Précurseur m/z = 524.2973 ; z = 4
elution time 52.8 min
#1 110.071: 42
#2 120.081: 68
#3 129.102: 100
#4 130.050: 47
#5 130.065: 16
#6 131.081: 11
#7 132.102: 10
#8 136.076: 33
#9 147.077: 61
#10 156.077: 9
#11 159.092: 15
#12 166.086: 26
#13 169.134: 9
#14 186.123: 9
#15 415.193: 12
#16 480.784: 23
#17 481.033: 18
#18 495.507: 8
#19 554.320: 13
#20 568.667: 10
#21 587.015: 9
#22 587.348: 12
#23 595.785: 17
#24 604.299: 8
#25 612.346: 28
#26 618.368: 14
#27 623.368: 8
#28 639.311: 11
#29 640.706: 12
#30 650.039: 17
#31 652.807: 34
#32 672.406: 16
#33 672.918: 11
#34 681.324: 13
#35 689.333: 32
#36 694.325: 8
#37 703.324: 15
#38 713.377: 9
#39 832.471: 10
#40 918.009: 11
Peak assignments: {"147.08": "y1 +Q", "832.47": "b7", "480.78": "b8^2 +K", "554.32": "b9^2 +F", "618.37": "b10^2 +K", "568.67": "b14^3", "918.01": "b15^2 +M", "612.35": "b15^3", "650.04": "b16^3 +I", "130.05": "y1-NH3", "131.08": "a2", "713.38": "int PGKWMI", "120.08": "imm. F", "159.09": "imm. W"}
Likeliest peptide: SAKRFLEKFKPGKWMIQ (confidence 0.90)
Chemical formula: C99H156N26O22S
Monoisotopic mass: 2093.1608 Da
Precursor error: -0.3 ppm
Bonds covered: 7 of 16
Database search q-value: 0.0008
Stretches of unproven order: S1-E7, P11-W14

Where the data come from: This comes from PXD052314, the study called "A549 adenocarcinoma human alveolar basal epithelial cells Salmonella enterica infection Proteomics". Species listed for the study: Escherichia coli and Homo sapiens. A549 cells infected with Salmonella enterica; MAPP proteasome-peptide isolation, proteasome pull-down and whole-cell extract; trypsin digestion for shotgun; label-free LC-MS/MS on Orbitrap Exploris 480. Sample conditions: strain: A549; material: cells. Data were acquired on peptides that had not been treated with a protease. Acquisition details: instrument Orbitrap Exploris 480, fragmentation HCD.